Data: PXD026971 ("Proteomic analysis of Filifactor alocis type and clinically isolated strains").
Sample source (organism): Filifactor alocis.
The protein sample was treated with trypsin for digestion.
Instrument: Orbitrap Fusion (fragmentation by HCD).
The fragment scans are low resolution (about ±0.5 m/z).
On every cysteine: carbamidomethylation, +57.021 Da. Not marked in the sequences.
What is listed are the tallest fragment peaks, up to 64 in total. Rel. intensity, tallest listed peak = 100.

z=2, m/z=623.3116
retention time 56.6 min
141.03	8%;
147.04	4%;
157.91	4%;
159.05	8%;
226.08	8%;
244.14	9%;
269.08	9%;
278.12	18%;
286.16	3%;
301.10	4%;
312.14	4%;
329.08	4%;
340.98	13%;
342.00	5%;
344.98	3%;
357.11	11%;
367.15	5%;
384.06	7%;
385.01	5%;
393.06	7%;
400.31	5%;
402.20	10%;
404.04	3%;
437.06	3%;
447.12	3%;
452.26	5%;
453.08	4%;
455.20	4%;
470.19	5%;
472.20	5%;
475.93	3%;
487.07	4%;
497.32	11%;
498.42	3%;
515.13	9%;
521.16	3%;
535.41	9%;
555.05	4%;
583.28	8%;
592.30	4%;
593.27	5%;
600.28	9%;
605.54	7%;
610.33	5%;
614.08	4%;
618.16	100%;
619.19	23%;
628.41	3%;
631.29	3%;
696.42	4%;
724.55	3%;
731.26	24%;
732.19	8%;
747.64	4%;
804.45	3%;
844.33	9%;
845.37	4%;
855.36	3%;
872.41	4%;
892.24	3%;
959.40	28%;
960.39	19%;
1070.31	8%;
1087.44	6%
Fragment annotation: 147.04 y1, 278.12 y2, 393.06 y3, 521.16 y4, 618.16 y5, 731.26 y6, 844.33 y7, 959.40 y8, 1087.44 y9, 159.05 b2, 402.20 b4, 515.13 b5, 357.11 y6-H2O^2+, 535.41 y9-H2O^2+, 141.03 b2-H2O, 269.08 b3-H2O, 384.06 b4-H2O, 610.33 b6-H2O, 600.28 a6 or y5-H2O, 619.19 y5 isotope, 732.19 y6 isotope, 845.37 y7 isotope, 960.39 y8 isotope
ID: GTQDLLPQDMK
Confidence in the match: 0.99
Precursor error: +1.3 ppm
Bond coverage: 9 of 10
Taxon: Filifactor alocis
Neutral mass: 1244.609 Da
Order not fixed by the main ion series: G1-T2